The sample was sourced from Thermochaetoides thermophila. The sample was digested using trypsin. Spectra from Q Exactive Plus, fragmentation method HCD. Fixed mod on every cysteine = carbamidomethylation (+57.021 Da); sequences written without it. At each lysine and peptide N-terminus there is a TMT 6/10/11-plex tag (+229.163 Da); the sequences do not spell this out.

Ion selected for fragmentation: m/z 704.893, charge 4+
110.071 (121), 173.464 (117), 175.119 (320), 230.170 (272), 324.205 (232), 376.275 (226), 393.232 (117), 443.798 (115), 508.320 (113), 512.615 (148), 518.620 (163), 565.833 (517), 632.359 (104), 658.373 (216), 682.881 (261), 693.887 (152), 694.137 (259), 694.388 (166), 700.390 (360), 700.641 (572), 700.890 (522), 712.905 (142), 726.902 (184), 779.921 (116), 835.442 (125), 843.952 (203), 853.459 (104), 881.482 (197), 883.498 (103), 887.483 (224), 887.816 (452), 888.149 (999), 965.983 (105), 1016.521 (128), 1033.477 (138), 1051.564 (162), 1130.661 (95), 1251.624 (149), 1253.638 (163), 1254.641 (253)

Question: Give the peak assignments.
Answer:
* 175.119 = y1 +R
* 324.205 = y3^2+ +KD
* 1051.564 = y7
* 632.359 = y9^2+ +LV
* 682.881 = y10^2+ +T
* 779.921 = y12^2+ +GH
* 843.952 = y13^2+ +Q
* 965.983 = y15^2+ +ED
* 443.798 = b3^2+ +KWL
* 508.320 = b4^2+ +E
* 1130.661 = b5 +D
* 565.833 = b5^2+
* 658.373 = b7^2+ +QG
* 726.902 = b8^2+ +H
* 518.620 = b9^3+ +T
* 883.498 = b11^2+ +LV
* 881.482 = b17^3+
* 835.442 = y13-NH3^2+
* 700.390 = precursor-H2O^4+
* 700.641 = precursor-NH3^4+
* 110.071 = imm H
* 230.170 = cleaved tag
* 700.890 = precursor-NH3^4+ isotope

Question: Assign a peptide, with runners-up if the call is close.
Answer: KWLEDQGHTLVTTSDKDR
Confidence: 99%

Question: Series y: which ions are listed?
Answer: y1, y3, y7, y9, y10, y12, y13 and y15.

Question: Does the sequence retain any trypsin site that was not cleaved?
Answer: The missed-cleavage count is 2, with no cut after K1 and K16.

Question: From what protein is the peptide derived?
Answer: Formate dehydrogenase (FDH, G0SGU4, Chaetomium thermophilum), residues 33 to 50.